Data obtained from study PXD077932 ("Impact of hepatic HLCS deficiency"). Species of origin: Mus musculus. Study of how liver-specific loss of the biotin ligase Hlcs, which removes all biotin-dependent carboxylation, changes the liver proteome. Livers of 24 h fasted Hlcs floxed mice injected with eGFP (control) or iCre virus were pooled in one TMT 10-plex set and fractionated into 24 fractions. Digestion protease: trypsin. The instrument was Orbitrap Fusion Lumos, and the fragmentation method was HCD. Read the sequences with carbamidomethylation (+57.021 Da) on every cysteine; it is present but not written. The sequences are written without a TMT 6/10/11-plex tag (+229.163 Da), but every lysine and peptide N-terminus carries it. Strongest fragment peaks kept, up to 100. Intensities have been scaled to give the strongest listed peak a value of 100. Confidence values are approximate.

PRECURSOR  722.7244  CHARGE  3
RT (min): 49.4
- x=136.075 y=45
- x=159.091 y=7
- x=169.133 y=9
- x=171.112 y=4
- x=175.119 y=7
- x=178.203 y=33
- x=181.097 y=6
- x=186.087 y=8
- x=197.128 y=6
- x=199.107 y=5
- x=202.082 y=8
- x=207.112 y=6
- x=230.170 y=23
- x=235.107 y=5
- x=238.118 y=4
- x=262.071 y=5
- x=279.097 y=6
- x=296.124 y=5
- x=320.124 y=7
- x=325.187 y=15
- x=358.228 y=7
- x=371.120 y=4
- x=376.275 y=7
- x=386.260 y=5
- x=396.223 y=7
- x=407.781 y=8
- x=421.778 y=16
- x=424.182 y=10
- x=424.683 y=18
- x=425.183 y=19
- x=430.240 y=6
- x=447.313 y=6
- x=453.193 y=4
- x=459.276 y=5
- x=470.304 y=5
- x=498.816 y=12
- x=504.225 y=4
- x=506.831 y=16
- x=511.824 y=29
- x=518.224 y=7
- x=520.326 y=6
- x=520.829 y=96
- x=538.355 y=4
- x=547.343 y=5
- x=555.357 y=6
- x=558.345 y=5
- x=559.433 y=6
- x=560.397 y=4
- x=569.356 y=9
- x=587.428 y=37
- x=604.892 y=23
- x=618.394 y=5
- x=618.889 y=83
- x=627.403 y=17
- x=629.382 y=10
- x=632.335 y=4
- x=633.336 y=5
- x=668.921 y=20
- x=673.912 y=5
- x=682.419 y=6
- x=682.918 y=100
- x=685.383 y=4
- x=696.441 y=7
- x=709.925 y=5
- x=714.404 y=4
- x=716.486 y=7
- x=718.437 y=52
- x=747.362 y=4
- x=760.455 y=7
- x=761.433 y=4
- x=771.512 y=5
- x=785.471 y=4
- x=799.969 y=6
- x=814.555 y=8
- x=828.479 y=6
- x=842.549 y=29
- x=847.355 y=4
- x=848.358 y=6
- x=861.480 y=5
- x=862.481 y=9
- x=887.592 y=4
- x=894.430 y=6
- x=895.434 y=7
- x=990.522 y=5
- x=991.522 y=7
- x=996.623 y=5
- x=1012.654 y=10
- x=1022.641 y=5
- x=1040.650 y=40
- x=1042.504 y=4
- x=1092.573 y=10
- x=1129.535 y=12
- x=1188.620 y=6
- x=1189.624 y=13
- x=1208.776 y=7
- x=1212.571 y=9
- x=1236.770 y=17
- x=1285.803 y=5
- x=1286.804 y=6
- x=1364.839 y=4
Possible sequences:
#1 KPSAPTPVQAYGQSNY: 0.99
Modified residues: only the fixed ones; Mass error: -0.4 ppm; Organism: Mus musculus; Measured neutral mass: 2165.151 Da; Cleavage: one end was not made by the enzyme
Peak labels: 296.124 y2, 587.428 b1, 771.512 b3, 386.260 b3^2+, 842.549 b4, 421.778 b4^2+, 470.304 b5^2+, 1040.650 b6, 520.829 b6^2+, 569.356 b7^2+, 1236.770 b8, 618.889 b8^2+, 1364.839 b9, 682.918 b9^2+, 718.437 b10^2+, 799.969 b11^2+, 828.479 b12^2+, 279.097 y2-NH3, 1022.641 b6-H2O, 511.824 b6-H2O^2+, 673.912 b9-H2O^2+, 709.925 b10-NH3^2+, 559.433 a1, 814.555 a4, 1012.654 a6, 1208.776 a8, 169.133 internal PV-CO, 171.112 internal PT-CO, 181.097 internal PT-H2O, 186.087 internal GQ, 197.128 internal PV, 199.107 internal PT, 202.082 internal SN, 207.112 internal AY-CO, 235.107 internal AY, 325.187 internal PVQ, 396.223 internal PVQA, 136.075 imm(Y), 230.170 intact tag